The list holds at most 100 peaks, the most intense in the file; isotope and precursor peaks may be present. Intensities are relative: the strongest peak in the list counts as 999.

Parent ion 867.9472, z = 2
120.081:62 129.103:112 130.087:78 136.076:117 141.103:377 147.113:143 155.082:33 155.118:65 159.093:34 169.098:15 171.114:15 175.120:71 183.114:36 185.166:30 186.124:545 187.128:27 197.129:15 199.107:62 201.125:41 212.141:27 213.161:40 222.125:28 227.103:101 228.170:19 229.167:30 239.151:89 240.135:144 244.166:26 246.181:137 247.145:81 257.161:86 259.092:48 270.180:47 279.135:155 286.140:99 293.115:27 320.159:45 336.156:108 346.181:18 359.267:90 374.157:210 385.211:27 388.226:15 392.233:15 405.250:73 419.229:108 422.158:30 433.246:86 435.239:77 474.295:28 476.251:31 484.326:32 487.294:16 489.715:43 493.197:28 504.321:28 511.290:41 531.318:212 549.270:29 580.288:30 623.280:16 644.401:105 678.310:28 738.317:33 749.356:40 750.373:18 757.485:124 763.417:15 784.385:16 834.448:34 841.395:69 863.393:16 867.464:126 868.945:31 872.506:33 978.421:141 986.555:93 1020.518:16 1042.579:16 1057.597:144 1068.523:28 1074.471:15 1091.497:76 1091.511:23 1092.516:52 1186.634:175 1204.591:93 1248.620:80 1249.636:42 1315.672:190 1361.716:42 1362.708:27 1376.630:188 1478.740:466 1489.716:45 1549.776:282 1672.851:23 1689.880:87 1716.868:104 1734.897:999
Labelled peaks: 1734.897 prec; 1478.740 y13; 1549.776 y14; 531.318 y5; 1315.672 y12; 1376.630 b12; 1186.634 y11; 1057.597 y10; 240.135 b2-NH3; 147.113 y1; 978.421 b8; 246.181 y2; 757.485 y7; 136.076 immonium Y; 129.103 y1-H2O; 644.401 y6; 286.140 int(LGD); 986.555 y9; 1204.591 b10; 359.267 y3; 239.151 b2-H2O; 257.161 b2; 130.087 y1-NH3; 1091.497 b9; 259.092 int(EE); 1489.716 b13; 489.715 b8++; 213.161 int(IV); 749.356 b6; 872.506 y8; 229.167 a2; 422.158 int(YEE); 185.166 int(IV-CO); 549.270 b4; 493.197 int(AYEE); 474.295 y4; 678.310 b5; 385.211 int(GDIV); 293.115 int(YE); 228.170 y2-H2O; 863.393 b7; 392.233 a3; 1074.471 b9-NH3; 171.114 int(LG)
Interpretation: K(+57.02)AYEEANDLLGDIVK (confidence 75%); or (+57.02)-KAYEEANDLLGDIVK (confidence 10%)
Same sequence; the site is what is uncertain.

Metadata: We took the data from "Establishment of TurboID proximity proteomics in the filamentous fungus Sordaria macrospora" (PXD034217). Source organism: Sordaria macrospora. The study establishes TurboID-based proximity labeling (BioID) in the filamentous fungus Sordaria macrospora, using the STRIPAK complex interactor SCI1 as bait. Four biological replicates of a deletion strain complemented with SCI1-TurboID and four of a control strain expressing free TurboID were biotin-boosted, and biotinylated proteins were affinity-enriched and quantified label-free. Conditions of this sample: material: mycelium; medium: Sordaria Westergaard's medium with 50 nM biotin and 40 mg/L arginine; time: 4 days growth; treatment: biotin boost 10 µM, 30 min; extract: biotin affinity purification (Strep-Tactin). The proteins were cleaved with trypsin. MS instrument: Q Exactive HF. Fragment m/z values are singly charged equivalents where a charge could be assigned, and as recorded otherwise.